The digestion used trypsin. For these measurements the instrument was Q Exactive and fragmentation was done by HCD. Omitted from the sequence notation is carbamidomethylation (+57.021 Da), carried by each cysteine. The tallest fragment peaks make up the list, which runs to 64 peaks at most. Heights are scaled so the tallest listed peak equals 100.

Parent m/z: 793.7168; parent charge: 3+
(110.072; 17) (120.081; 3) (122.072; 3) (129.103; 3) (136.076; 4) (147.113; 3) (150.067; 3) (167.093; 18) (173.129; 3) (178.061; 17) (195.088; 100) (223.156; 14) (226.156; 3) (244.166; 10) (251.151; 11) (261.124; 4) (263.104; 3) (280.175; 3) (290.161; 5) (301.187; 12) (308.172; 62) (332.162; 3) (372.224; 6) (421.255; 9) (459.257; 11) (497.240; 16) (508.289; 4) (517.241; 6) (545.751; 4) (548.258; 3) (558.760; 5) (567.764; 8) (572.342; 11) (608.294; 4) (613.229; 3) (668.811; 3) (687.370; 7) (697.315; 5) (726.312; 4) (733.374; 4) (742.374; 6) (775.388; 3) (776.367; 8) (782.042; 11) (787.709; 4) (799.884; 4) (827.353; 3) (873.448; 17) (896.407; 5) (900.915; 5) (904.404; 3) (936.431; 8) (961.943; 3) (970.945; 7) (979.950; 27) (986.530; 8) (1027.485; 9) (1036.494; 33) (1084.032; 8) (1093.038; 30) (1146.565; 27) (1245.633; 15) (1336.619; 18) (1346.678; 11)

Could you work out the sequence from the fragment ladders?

A precursor at m/z 793.7168 with charge 3+ means a neutral mass of 2378.129 Da.

Reading from the C-terminal end, the y series starts at water plus a proton (19.018):
y1 147.113: +128.095 = K
y2 244.166: +97.053 = P
y3 301.187: +57.021 = G
y4 372.224: +71.037 = A
y5 459.257: +87.033 = S
y6 572.342: +113.085 = L/I
y7 687.370: +115.028 = D
y8 873.448: +186.078 = W
y9 986.530: +113.082 = L/I
y10 1146.565: +160.035 = C(+57.02)
y11 1245.633: +99.068 = V
y12 1346.678: +101.045 = T
Remaining mass between the last y ion and MH+: 1032.46 = unidentified residues

b series, read from the N-terminus, beginning at a proton (1.007):
b2 195.088: +194.081 = a gap that fits G + H (order open)
b3 308.172: +113.084 = L/I
b4 421.255: +113.083 = L/I
b5 508.289: +87.034 = S
b? 896.407: +388.118 = unidentified residues

Across the two ladders, b 896.407 to the complement of y 1346.678: 137.06 = H

Sequence with mass gaps: (194.081 Da)LLS(388.118 Da)HTVCLWDLSAGPK. L = Leu or Ile.

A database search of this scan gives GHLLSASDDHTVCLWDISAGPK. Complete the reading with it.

GH weighs 194.080, for the gap of 194.081.
ASDD weighs 388.123, for the gap of 388.118.
The peptide's calculated mass is 2378.132 Da.

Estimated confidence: very high, 99%
Ion assignments:
m/z 147.113: y1+
m/z 244.166: y2+
m/z 301.187: y3+
m/z 372.224: y4+
m/z 459.257: y5+
m/z 572.342: y6+
m/z 687.370: y7+
m/z 873.448: y8+
m/z 986.530: y9+
m/z 1146.565: y10+
m/z 1245.633: y11+
m/z 1346.678: y12+
m/z 742.374: y13++
m/z 799.884: y14++
m/z 900.915: y16++
m/z 936.431: y17++
m/z 979.950: y18++
m/z 1036.494: y19++
m/z 1093.038: y20++
m/z 195.088: b2+
m/z 308.172: b3+
m/z 421.255: b4+
m/z 508.289: b5+
m/z 896.407: b9+
m/z 517.241: b10++
m/z 567.764: b11++
m/z 697.315: b13++
m/z 904.404: b16++
m/z 129.103: y1-H2O+
m/z 226.156: y2-H2O+
m/z 733.374: y13-H2O++
m/z 970.945: y18-H2O++
m/z 1027.485: y19-H2O++
m/z 1084.032: y20-H2O++
m/z 558.760: b11-H2O++
m/z 608.294: b12-H2O++
m/z 167.093: a2+
m/z 280.175: a3+
m/z 787.709: prec-H2O+++
m/z 223.156: int HL-CO
m/z 251.151: int HL
m/z 110.072: imm H